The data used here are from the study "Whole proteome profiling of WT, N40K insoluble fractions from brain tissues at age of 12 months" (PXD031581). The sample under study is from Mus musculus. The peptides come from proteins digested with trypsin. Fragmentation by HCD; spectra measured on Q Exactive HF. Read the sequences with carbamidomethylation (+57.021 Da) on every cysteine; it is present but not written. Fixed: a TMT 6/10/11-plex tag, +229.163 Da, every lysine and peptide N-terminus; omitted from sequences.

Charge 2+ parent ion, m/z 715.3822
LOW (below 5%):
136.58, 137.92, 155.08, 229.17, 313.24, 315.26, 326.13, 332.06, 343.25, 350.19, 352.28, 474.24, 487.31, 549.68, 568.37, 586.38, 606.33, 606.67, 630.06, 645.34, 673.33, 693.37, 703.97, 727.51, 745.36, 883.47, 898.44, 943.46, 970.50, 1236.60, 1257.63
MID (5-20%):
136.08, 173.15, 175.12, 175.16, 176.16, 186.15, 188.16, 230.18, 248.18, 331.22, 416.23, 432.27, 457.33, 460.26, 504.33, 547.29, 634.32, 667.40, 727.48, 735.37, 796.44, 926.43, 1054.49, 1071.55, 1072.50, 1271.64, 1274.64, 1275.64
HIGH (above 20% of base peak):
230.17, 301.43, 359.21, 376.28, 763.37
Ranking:
- ETSSEYQK | secure
Modified residues: only the fixed ones | Organism: Mus musculus | Neutral mass: 1428.750 Da
Labelled peaks: 136.08: immonium Y; 230.17: whole tag; 331.22: a1; 359.21: b1; 376.28: y1; 432.27: a2; 460.26: b2; 487.31: y2-NH3; 504.33: y2; 547.29: b3; 606.33: a4; 634.32: b4; 667.40: y3; 735.37: a5; 745.36: b5-H2O; 763.37: b5; 796.44: y4; 883.47: y5; 898.44: a6; 926.43: b6; 970.50: y6; 1054.49: b7; 1071.55: y7